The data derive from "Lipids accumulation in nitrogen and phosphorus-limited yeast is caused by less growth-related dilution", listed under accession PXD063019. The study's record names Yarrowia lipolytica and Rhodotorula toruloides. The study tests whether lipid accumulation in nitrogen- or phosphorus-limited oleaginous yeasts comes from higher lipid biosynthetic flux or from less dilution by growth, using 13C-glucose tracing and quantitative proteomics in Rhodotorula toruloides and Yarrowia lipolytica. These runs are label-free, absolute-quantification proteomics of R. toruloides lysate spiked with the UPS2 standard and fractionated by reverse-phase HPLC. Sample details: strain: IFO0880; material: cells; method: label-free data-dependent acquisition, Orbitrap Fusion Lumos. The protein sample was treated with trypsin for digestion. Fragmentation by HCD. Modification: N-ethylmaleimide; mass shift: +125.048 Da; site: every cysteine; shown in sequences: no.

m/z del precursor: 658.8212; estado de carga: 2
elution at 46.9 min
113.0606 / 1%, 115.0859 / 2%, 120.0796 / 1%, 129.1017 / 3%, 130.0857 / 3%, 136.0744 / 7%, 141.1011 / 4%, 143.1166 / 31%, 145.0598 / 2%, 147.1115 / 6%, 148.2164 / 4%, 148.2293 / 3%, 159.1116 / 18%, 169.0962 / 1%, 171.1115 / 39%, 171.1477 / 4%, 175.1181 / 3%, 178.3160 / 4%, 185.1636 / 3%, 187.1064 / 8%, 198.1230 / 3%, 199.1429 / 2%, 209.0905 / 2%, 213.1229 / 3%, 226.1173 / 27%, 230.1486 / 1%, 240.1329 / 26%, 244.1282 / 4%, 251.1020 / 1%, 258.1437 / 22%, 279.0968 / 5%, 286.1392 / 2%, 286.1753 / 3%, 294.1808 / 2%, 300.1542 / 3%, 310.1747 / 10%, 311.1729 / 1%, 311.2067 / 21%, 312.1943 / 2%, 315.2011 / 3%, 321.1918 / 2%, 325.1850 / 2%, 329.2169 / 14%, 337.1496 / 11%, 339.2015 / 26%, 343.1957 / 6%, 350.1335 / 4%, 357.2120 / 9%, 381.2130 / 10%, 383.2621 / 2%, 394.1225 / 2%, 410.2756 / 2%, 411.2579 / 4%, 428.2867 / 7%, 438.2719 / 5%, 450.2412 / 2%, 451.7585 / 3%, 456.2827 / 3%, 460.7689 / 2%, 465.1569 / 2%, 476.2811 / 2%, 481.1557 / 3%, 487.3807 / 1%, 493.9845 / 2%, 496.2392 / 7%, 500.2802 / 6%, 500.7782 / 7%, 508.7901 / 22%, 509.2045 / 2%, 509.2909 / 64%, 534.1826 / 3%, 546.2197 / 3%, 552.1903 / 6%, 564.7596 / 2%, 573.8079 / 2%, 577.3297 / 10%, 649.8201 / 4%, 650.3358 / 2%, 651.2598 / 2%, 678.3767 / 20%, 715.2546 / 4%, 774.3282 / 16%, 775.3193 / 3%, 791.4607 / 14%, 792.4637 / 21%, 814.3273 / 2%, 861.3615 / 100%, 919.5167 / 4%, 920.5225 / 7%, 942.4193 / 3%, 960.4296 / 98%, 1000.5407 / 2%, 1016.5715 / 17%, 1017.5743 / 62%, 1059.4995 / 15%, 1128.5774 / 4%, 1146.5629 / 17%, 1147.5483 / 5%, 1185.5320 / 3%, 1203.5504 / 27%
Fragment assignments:
- y1 +K, 147.1115
- y2 +Y, 310.1747
- y3 +A, 381.2130
- y4 +D, 496.2392
- y6 +DY, 774.3282
- y7 +S, 861.3615
- y8 +V, 960.4296
- y9 +V, 1059.4995
- y11 +GS, 1203.5504
- b2 +LG, 171.1115
- b3 +S, 258.1437
- b4 +V, 357.2120
- b5 +V, 456.2827
- y1-H2O, 129.1017
- y1-NH3, 130.0857
- y8-H2O, 942.4193
- y10-H2O++, 564.7596
- y11-H2O, 1185.5320
- b3-H2O, 240.1329
- b4-H2O, 339.2015
- b5-H2O, 438.2719
- a2, 143.1166
- a3, 230.1486
- a4, 329.2169
- a5, 428.2867
- prec-H2O++, 649.8201
- int. GS, 145.0598
- int. SV-CO, 159.1116
- int. SV-H2O, 169.0962
- int. VV-CO, 171.1477
- int. SV, 187.1064
- int. VV, 199.1429
- int. GSV-H2O, 226.1173
- int. GSV, 244.1282
- int. DY-CO, 251.1020
- int. DY, 279.0968
- int. SVV, 286.1753
- int. GSVV, 343.1957
- int. YDA, 350.1335
- int. DYD, 394.1225
- int. DYDA, 465.1569
- int. SDYD, 481.1557
- immonium Y, 136.0744
Hits:
1. LGSVVSDYDAYK (prob. 99%)
Modifications: none
Precursor mass error: -1.3 ppm
Matched intensity: 59%
Precursor neutral mass: 1315.628 Da
Order not shown by the fragments: D7-Y8